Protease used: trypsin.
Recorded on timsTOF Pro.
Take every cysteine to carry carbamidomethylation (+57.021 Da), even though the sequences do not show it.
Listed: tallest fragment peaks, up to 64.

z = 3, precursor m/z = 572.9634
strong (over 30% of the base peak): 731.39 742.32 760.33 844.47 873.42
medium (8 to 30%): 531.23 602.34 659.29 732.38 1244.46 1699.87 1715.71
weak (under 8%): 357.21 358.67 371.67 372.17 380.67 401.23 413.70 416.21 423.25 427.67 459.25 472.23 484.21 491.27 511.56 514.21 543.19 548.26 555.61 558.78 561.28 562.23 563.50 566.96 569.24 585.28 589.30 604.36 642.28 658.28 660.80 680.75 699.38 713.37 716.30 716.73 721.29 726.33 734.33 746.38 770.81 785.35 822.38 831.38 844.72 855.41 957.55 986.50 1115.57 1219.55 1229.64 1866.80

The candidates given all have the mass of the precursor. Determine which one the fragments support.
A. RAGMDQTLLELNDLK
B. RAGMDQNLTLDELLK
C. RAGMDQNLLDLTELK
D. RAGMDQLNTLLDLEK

Choose A, RAGMDQTLLELNDLK. Matched ions (b and y): 11 for A, 3 for B, 3 for C and 3 for D.

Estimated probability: 99%
Ions assigned:
y3-H2O 357.21
b7-H2O++ 371.67
b7++ 380.67
b4 416.21
b5-NH3 514.21
b5 531.23
p-H2O+++ 566.96
y5 602.34
b6 659.29
y6-H2O 713.37
y6 731.39
b7-H2O 742.32
b7 760.33
y7 844.47
b8-H2O 855.41
b8 873.42
y8 957.55
b9 986.50